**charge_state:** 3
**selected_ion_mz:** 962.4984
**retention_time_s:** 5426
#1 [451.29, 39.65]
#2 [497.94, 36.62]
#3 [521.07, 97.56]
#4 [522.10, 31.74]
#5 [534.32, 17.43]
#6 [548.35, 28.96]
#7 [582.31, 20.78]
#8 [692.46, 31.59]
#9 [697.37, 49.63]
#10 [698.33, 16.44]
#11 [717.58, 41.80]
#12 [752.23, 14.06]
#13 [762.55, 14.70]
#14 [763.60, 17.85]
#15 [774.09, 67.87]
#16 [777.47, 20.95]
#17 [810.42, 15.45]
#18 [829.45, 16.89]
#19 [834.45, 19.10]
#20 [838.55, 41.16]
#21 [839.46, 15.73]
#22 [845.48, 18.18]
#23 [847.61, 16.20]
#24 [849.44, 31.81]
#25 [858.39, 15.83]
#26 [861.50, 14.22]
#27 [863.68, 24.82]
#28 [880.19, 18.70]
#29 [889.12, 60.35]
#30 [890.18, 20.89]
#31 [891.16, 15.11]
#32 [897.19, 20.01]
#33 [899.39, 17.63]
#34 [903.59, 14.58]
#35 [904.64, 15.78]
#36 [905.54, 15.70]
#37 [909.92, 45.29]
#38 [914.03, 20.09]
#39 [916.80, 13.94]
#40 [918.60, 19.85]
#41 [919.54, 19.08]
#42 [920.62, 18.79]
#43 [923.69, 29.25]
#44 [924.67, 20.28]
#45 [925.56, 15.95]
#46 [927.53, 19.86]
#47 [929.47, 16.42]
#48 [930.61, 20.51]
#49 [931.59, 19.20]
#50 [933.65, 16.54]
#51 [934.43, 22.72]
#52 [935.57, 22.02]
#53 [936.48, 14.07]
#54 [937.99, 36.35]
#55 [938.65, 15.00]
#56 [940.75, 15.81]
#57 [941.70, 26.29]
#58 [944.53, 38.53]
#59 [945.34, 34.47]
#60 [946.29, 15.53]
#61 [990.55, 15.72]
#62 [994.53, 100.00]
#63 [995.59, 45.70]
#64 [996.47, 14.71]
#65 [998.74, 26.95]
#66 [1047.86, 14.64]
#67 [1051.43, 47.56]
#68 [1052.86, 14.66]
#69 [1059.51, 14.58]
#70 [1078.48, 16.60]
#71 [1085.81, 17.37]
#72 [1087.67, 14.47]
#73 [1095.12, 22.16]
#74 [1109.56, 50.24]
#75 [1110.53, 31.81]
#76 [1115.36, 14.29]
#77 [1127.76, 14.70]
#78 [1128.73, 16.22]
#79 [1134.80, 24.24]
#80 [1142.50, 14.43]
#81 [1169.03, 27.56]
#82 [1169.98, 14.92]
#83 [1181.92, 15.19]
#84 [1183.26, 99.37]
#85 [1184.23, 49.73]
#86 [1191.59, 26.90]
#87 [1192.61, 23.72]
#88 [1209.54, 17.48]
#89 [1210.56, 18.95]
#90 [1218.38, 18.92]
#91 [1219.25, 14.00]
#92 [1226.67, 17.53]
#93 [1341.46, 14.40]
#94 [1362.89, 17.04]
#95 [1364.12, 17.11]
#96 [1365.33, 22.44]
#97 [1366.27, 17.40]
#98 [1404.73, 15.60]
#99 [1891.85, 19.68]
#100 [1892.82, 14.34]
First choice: (tmtpro)-EDLN(deam)GPFLNQLETDPSLDMK(tmtpro), strong, 95%
Modifications: a TMTpro tag on the N-terminus, deamidation on N4 and a TMTpro tag on K20 | Chemical formula: C114[13C]14H203N25[15N]4O43S | Monoisotopic mass: 2884.4661 Da | Mass error: +2.5 ppm | Intensity explained: 39% | Source protein: Serine/arginine repetitive matrix protein 2 (SRRM2, Q9UQ35) | Precursor neutral mass: 2884.473 Da | Order not shown by the fragments: L3-N4, P6-F7, N9-Q10, P15-S16
Peak labels: 451.29 is y1, 582.31 is y2, 697.37 is y3, 810.42 is y4, 994.53 is y6, 497.94 is y6 2+, 1109.56 is y7, 1210.56 is y8, 904.64 is y13 2+, 1169.03 is y18 2+, 1226.67 is y19 2+, 777.47 is b4, 834.45 is b5, 1078.48 is b7, 1191.59 is b8, 717.58 is b10 2+, 774.09 is b11 2+, 838.55 is b12 2+, 889.12 is b13 2+, 1891.85 is b14, 1095.12 is b17 2+, 829.45 is b12-H2O 2+, 521.07 is a2, 1218.38 is b19 2+ or y19-NH3 2+, 698.33 is y3 isotope, 995.59 is y6 isotope, 1110.53 is y7 isotope, 1192.61 is b8 isotope, 1892.82 is b14 isotope

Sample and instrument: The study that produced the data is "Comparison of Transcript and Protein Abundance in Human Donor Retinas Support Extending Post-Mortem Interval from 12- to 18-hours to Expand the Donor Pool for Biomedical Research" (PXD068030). The sample material stems from Homo sapiens. Conditions of this sample: material: retina (macular punch inferior to fovea); mixed in multiplex: post-mortem interval 12 h and 18 h, 7 donors; fraction: high pH fraction 21% acetonitrile. Proteolytic enzyme: trypsin. The instrument in this experiment was Orbitrap Eclipse; ions were fragmented by CID. Fragment masses are of low resolution, good to about 0.5 m/z.